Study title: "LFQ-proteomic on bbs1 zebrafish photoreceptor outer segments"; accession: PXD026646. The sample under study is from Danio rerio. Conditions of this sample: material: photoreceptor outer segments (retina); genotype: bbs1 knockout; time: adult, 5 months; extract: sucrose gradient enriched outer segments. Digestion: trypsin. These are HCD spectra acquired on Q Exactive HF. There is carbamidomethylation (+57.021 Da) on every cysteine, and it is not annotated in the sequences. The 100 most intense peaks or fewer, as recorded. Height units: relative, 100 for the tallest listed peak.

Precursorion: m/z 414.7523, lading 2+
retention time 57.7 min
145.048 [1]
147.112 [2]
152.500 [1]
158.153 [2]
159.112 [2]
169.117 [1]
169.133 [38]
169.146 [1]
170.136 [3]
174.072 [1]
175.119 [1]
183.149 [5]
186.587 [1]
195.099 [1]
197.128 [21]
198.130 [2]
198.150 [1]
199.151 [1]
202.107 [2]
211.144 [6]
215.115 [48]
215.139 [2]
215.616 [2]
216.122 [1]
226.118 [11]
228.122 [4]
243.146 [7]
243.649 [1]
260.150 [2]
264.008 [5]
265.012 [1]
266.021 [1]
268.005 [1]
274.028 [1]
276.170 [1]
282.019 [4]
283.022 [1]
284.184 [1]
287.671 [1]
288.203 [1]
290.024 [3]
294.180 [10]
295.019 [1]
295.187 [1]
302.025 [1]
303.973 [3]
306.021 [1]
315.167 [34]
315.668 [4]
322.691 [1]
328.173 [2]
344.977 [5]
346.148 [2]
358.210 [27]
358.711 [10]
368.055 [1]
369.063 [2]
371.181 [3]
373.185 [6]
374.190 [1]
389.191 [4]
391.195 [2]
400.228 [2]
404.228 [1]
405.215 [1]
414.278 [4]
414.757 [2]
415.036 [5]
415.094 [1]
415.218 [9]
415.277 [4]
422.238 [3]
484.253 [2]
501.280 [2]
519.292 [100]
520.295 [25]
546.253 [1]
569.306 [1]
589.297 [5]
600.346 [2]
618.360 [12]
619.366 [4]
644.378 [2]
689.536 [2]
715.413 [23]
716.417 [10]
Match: IPVPQFK - confident, 99%
Mods: none | Elemental formula: C41H65N9O9 | Calculated mass: 827.4905 Da | Error: -0.6 ppm | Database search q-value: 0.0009 | Protein match: Uncharacterized protein cngb1a isoform X1 (cngb1a, A0A8M3AS70) | Position in protein: 702-708 | Protein's organism: Danio rerio | Measured neutral mass: 827.490 Da
Ion assignments: y1 = 147.112, y2 = 294.180, y3 = 422.238, y4 = 519.292, y4^2+ = 260.150, y5 = 618.360, y6 = 715.413, y6^2+ = 358.210, b2 = 211.144, y2-H2O = 276.170, y3-H2O = 404.228, y3-NH3 = 405.215, y4-H2O = 501.280, a2 = 183.149, int. PV-CO = 169.133, int. PV = 197.128, int. PQ = 226.118, int. PQF = 373.185, int. PVPQF = 569.306, int. PV-CO isotope = 170.136, int. PV isotope = 198.130, y6^2+ isotope = 358.711, int. PQF isotope = 374.190, y4 isotope = 520.295, y5 isotope = 619.366, y6 isotope = 716.417